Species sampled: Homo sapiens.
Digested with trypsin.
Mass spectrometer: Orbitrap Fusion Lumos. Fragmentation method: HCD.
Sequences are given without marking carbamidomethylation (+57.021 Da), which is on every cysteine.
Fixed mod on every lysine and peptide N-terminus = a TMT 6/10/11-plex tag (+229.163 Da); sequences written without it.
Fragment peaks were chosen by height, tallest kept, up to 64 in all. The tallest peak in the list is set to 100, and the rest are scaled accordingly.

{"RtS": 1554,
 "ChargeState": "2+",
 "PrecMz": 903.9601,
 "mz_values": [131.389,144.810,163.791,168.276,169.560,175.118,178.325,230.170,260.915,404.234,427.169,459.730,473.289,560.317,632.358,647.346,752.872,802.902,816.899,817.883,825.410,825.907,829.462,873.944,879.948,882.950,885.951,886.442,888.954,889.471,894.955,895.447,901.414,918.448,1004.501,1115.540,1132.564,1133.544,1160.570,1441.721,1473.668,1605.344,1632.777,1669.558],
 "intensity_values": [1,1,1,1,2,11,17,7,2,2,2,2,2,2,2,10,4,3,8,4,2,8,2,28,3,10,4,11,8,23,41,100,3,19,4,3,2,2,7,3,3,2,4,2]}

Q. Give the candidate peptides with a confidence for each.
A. SSGGREDLESSGLQR, probability 99%

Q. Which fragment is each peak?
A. 895.447 (precursor-NH3 2+), 894.955 (precursor-H2O 2+), 889.471 (y8), 918.448 (b7), 175.118 (y1), 647.346 (y6), 816.899 (b14 2+), 1160.570 (b9), 230.170 (cleaved tag), 1632.777 (b14), 752.872 (b13 2+), 1004.501 (y9), 901.414 (b7-NH3), 1115.540 (y10-H2O), 1473.668 (y14-NH3), 1133.544 (y10), 473.289 (y4), 404.234 (b2), 459.730 (b7 2+), 560.317 (y5)

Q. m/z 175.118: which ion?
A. Ion y1 is the peak at m/z 175.118: the last residue (R), charge 1+.

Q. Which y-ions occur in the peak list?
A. y1, y4, y5, y6, y8, y9 and y10.

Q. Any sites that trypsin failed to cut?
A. 1 left uncut: after R5.